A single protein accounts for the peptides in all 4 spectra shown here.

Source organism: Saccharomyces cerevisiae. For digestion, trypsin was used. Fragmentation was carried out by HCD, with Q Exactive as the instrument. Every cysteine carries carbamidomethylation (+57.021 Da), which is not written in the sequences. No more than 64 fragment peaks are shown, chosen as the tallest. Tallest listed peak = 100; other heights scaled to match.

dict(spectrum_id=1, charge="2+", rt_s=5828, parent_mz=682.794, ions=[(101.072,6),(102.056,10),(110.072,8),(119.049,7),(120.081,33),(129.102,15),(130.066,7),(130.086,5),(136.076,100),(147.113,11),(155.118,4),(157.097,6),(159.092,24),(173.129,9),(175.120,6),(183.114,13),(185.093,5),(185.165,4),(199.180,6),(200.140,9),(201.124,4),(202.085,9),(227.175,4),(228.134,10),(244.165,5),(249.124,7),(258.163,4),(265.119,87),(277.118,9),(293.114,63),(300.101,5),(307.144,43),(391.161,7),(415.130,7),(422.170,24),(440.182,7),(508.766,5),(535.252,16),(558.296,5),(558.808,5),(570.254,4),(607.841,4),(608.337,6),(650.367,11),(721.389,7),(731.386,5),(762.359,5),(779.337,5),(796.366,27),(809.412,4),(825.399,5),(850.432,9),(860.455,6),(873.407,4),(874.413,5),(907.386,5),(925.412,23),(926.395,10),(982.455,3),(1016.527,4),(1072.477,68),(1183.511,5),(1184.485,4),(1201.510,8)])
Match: YEFENFLDCK
Estimated confidence: 99%
Ions assigned: {"136.076": "immonium Y", "265.119": "a2+", "1072.477": "y8+", "293.114": "b2+", "307.144": "y2+", "120.081": "immonium F", "796.366": "y6+", "422.170": "y3+", "925.412": "y7+", "535.252": "y4+", "129.102": "y1-H2O+", "147.113": "y1+", "102.056": "immonium E", "926.395": "b7-NH3+", "277.118": "int. EF", "1201.510": "y9+", "391.161": "int. FEN", "249.124": "int. EF-CO", "440.182": "b3+", "1183.511": "y9-H2O+", "779.337": "y6-NH3+", "130.086": "y1-NH3+", "1184.485": "y9-NH3+"}

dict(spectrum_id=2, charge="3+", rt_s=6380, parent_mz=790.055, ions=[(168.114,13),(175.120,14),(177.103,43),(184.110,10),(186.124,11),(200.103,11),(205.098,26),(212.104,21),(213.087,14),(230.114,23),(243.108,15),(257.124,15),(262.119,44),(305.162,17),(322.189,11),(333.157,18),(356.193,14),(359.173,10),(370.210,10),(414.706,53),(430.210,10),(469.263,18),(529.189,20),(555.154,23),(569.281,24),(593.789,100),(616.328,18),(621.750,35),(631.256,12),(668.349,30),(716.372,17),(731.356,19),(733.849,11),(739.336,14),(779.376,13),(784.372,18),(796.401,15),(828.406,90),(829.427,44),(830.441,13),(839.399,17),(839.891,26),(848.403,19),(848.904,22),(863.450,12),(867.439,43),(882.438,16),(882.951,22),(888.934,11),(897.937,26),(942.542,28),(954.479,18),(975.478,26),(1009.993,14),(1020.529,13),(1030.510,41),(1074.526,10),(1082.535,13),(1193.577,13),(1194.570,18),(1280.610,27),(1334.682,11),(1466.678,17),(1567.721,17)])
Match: GFGAQLVQTWSYYAQVNNHGK
Estimated confidence: 99%
Ions assigned: {"262.119": "b3+", "867.439": "y8+", "177.103": "a2+", "1030.510": "y9+", "668.349": "y6+", "1280.610": "y11+", "205.098": "b2+", "897.937": "y15++", "839.891": "y14-NH3++", "569.281": "y5+", "848.904": "y14++ isotope", "848.403": "y14++", "333.157": "b4+", "1194.570": "y10+ isotope", "954.479": "y16++", "784.372": "y13++", "305.162": "a4+", "1567.721": "y13+", "1466.678": "y12+", "839.399": "y14-H2O++", "257.124": "int. GAQ", "796.401": "y7+", "1009.993": "y17-NH3++", "1193.577": "y10+", "1082.535": "y19++", "779.376": "y7-NH3+", "733.849": "y12++", "186.124": "y2-H2O+", "888.934": "y15-H2O++", "370.210": "int. GAQL"}

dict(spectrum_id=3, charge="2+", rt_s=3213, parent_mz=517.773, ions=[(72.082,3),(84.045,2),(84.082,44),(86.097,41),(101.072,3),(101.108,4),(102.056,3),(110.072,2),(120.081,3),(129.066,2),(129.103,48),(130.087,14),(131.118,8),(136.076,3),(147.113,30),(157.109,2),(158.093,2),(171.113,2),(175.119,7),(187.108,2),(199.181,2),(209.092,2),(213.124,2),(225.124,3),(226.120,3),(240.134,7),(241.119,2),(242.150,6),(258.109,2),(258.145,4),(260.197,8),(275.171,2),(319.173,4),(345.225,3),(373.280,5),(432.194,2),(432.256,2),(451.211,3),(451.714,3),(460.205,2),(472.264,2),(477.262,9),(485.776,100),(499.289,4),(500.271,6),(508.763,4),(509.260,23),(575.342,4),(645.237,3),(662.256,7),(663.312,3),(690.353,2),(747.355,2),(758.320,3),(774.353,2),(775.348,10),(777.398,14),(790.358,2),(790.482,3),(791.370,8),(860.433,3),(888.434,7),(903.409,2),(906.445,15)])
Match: KESDSDLIK
Estimated confidence: 99%
Ions assigned: {"129.103": "y1-H2O+", "84.082": "immonium K-NH3", "86.097": "immonium L/I", "147.113": "y1+", "509.260": "p-NH3++", "906.445": "y8+", "777.398": "y7+", "130.087": "y1-NH3+", "775.348": "b7+", "260.197": "y2+", "662.256": "b6+", "888.434": "b8+", "240.134": "b2-H2O+", "373.280": "y3+", "508.763": "p-H2O++", "101.108": "a1+", "575.342": "y5+", "258.145": "b2+", "860.433": "a8+", "645.237": "b6-NH3+", "102.056": "immonium E", "758.320": "b7-NH3+", "747.355": "a7+", "84.045": "immonium E-H2O", "241.119": "b2-NH3+", "460.205": "b4+"}

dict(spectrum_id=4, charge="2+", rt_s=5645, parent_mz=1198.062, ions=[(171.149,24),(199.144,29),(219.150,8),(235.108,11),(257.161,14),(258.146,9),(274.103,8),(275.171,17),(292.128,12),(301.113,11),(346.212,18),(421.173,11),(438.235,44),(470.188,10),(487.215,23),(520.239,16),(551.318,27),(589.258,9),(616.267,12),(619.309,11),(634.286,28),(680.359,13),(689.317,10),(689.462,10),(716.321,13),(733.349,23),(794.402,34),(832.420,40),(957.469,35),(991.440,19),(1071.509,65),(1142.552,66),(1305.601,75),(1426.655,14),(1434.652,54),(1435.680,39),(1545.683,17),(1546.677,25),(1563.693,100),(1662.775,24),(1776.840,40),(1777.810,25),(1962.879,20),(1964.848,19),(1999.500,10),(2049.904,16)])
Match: VVFSGENVEEYANYNELYQK
Estimated confidence: 99%
Ions assigned: {"1563.693": "y12+", "1305.601": "y10+", "1142.552": "y9+", "1071.509": "y8+", "1434.652": "y11+", "438.235": "y3+", "832.420": "b8+", "957.469": "y7+", "794.402": "y6+", "199.144": "b2+", "551.318": "y4+", "1546.677": "y12-NH3+", "171.149": "a2+", "1662.775": "y13+", "733.349": "b7+", "1962.879": "y16+", "346.212": "b3+", "275.171": "y2+", "1545.683": "y12-H2O+", "520.239": "int. YNEL", "2049.904": "y17+", "257.161": "y2-H2O+", "680.359": "y5+", "716.321": "b7-NH3+", "292.128": "int. YQ", "235.108": "int. FS", "301.113": "int. GEN", "619.309": "b6+", "421.173": "int. FSGE", "258.146": "y2-NH3+", "274.103": "int. SGE"}

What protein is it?
Nucleolar pre-ribosomal-associated protein 1 (URB1, P34241).